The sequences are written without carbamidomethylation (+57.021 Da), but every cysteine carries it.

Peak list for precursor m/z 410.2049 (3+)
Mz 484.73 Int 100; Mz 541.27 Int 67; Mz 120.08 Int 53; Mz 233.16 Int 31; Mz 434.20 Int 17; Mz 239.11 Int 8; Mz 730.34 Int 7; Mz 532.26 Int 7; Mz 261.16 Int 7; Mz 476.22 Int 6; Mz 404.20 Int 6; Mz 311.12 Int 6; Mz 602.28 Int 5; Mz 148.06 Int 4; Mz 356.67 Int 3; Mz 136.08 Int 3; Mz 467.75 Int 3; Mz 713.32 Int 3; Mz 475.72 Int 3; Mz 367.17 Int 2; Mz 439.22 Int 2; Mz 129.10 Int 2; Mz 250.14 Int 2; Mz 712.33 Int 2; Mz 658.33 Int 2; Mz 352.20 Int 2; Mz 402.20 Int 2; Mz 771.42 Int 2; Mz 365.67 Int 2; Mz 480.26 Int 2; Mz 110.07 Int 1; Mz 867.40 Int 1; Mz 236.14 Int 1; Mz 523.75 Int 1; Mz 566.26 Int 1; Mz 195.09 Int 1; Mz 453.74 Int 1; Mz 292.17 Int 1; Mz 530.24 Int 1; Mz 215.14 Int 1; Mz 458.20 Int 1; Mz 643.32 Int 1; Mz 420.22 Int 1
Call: FLTHQYKYE (prob. 99%)
Elemental formula: C59H81N13O16; Theoretical neutral mass: 1227.5924 Da; Cleavages seen: 7 of 8; Measured neutral mass: 1227.593 Da; Residues the ladder does not order: F1-L2
What each peak is:
110.07 → imm H
120.08 → imm F
136.08 → imm Y
148.06 → y1
215.14 → int. LT
233.16 → a2
239.11 → int. TH
250.14 → b4++
261.16 → b2
292.17 → int. YK
311.12 → y2
352.20 → int. LTH
356.67 → y5-H2O++
365.67 → y5++
367.17 → int. THQ
404.20 → parent-H2O+++
434.20 → y6++
439.22 → y3
475.72 → y7-H2O++
476.22 → y7-NH3++
480.26 → int. LTHQ
484.73 → y7++
530.24 → int. THQY
602.28 → y4
712.33 → y5-H2O
713.32 → y5-NH3
730.34 → y5
867.40 → y6

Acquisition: Recorded for this sample: run type: standard. Fragmentation mode: HCD. Source: synthetic peptides.